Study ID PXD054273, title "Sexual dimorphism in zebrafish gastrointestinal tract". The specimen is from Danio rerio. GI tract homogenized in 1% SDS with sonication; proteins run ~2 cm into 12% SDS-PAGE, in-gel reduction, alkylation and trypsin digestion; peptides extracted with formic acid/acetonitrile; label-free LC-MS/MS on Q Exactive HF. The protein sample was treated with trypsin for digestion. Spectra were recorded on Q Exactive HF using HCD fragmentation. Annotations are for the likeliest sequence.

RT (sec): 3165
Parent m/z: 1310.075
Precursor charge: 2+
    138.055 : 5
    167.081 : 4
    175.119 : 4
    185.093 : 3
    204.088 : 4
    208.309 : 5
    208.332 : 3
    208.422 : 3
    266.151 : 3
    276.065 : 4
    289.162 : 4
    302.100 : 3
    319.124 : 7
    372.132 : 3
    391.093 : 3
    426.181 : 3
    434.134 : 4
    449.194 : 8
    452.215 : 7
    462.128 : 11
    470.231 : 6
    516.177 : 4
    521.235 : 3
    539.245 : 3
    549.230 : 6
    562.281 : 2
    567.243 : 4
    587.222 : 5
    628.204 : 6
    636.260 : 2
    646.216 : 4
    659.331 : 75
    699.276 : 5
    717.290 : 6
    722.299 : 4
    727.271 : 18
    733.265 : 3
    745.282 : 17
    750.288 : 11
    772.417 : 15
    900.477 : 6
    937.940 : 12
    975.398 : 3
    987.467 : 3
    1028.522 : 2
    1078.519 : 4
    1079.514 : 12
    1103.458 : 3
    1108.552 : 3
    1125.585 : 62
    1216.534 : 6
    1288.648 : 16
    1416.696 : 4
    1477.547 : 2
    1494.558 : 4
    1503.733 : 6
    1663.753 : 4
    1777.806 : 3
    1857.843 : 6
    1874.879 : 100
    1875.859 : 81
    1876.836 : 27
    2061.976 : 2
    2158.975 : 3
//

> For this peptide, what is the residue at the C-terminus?
Arginine (R)

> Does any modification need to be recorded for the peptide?
Yes. What should be reported: carbamidomethylation on C4, carbamidomethylation on C10 and carbamidomethylation on C20.

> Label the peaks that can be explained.
175.119 (y1); 289.162 (y2); 449.194 (y3); 562.281 (y4); 659.331 (y5); 772.417 (y6); 900.477 (y7); 1028.522 (y8); 1125.585 (y9); 1288.648 (y10); 1416.696 (y11); 1503.733 (y12); 1663.753 (y13); 1777.806 (y14); 1874.879 (y15); 937.940 (y15²⁺); 987.467 (y16²⁺); 1079.514 (y18²⁺); 302.100 (b3); 462.128 (b4); 646.216 (b6); 745.282 (b7); 1494.558 (b13); 1108.552 (y9-NH3); 1857.843 (y15-NH3); 628.204 (b6-H2O); 727.271 (b7-H2O); 1477.547 (b13-NH3); 434.134 (a4); 717.290 (a7); 167.081 (internal PS-H2O); 185.093 (internal PS); 276.065 (internal DC[Carbamidomethyl]); 372.132 (internal PNC[Carbamidomethyl]); 391.093 (internal DDC[Carbamidomethyl]); 587.222 (internal PNC[Carbamidomethyl]SQ); 750.288 (internal PNC[Carbamidomethyl]SQY)

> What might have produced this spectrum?
  ADDC[Carbamidomethyl]PSVPNC[Carbamidomethyl]SQYPQQLPIC[Carbamidomethyl]NR	very strong, 99%

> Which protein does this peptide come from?
Si:dkey-203a12.2 (spink2.7, A0A0R4IW50), residues 18 to 39.

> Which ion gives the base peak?
Peak at m/z 1874.879, assigned y15: the last 15 residues (PNCSQYPQQLPICNR), charge 1+.